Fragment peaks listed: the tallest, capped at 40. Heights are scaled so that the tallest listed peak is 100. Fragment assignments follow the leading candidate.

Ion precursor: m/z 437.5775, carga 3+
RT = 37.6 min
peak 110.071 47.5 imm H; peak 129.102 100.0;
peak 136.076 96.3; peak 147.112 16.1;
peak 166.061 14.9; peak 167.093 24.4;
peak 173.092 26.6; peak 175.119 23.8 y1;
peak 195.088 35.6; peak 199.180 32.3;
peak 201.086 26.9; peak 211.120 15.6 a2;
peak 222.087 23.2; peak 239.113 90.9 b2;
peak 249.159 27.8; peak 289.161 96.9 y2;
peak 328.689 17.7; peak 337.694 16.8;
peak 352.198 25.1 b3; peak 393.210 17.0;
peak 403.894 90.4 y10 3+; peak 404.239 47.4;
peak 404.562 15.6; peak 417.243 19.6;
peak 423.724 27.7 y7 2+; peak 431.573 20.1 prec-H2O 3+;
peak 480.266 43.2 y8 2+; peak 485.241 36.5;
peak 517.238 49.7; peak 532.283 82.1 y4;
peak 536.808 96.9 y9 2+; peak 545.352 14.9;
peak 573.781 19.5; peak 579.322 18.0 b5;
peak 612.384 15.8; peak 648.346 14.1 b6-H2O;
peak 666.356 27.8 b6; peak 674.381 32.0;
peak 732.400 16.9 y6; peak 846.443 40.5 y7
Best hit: THLINSIKDNR (99%)
Modified residues: none
Calculated mass: 1309.7102 Da
Precursor error: +0.3 ppm
Intensity explained: 52%
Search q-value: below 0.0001
Order not fixed by the main ion series: K8-D9

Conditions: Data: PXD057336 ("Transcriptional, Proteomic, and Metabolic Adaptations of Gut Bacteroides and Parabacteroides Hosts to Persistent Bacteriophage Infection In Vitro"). The proteins underwent trypsin digestion. Acquisition details: instrument Orbitrap Exploris 480, fragmentation HCD.